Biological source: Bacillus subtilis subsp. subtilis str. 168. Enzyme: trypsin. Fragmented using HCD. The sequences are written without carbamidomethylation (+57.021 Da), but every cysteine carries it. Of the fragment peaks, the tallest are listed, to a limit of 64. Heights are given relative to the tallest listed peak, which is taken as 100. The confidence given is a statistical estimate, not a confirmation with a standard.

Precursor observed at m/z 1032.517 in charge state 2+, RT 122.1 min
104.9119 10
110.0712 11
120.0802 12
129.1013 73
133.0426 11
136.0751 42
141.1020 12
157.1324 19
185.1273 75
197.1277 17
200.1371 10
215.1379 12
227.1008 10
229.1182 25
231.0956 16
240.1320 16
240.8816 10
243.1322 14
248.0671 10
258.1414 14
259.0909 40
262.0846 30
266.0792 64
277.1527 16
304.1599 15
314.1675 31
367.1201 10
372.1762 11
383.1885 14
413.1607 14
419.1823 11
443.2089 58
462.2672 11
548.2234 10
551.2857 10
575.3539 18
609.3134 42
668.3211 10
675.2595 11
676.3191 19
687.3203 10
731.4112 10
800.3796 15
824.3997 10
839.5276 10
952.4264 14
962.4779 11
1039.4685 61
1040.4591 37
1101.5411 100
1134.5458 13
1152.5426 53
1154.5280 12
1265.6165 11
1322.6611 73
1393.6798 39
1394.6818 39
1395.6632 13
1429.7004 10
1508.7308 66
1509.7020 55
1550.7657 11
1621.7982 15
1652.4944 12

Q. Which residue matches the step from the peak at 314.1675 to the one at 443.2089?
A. The two peaks differ by 129.0414; this matches glutamate (E), residue mass 129.0426.

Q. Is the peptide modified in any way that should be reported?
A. None to report.

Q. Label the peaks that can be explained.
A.
120.0802,immonium F
157.1324,a2
185.1273,b2
304.1599,y2
314.1675,b3
419.1823,y3
443.2089,b4
548.2234,y4
676.3191,y5
952.4264,y7
1039.4685,y8
1134.5458,y9-H2O
1152.5426,y9
1265.6165,y10
1322.6611,y11
1393.6798,y12
1394.6818,y12 isotope
1508.7308,y13
1621.7982,y14

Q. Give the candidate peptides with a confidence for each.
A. ALEEIDAGLLSFEKEDRE, 90%